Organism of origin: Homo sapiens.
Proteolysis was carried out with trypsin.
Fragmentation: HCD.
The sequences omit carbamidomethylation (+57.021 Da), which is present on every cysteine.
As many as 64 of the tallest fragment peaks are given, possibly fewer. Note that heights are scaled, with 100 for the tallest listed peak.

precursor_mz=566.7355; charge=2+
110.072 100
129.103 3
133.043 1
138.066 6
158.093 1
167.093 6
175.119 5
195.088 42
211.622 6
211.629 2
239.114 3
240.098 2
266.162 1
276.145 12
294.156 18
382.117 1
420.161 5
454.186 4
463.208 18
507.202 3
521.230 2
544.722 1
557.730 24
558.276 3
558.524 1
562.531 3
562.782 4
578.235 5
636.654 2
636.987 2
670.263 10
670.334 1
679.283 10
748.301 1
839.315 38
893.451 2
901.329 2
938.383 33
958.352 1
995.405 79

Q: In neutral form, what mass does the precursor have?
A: 1131.456 Da, obtained as 2 × (m/z − 1.00728).

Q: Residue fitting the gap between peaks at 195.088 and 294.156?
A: The distance between the peaks is 99.068, which fits the residue mass of valine (V), 99.068.

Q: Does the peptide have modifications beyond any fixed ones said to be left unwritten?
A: No modifications to list.

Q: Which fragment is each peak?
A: {"y1 +R": 175.119, "y4 +CAG": 463.208, "y5 +D": 578.235, "y6 +T": 679.283, "y7 +C": 839.315, "y7^2+": 420.161, "y8 +V": 938.383, "y9 +G": 995.405, "b2 +HG": 195.088, "b3 +V": 294.156, "b4 +C": 454.186, "b6 +TD": 670.263, "b8 +CA": 901.329, "b9 +G": 958.352, "y1-NH3": 158.093, "b3-H2O": 276.145, "a2": 167.093, "a3": 266.162, "precursor-H2O^2+": 557.730, "imm. H": 110.072, "imm. C(cam)": 133.043}

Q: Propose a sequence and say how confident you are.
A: HGVCTDCAGR
Assignment confidence: 99%
Other contenders: nothing close

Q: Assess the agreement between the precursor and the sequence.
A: +1.3 ppm, based on a calculated m/z of 566.7348.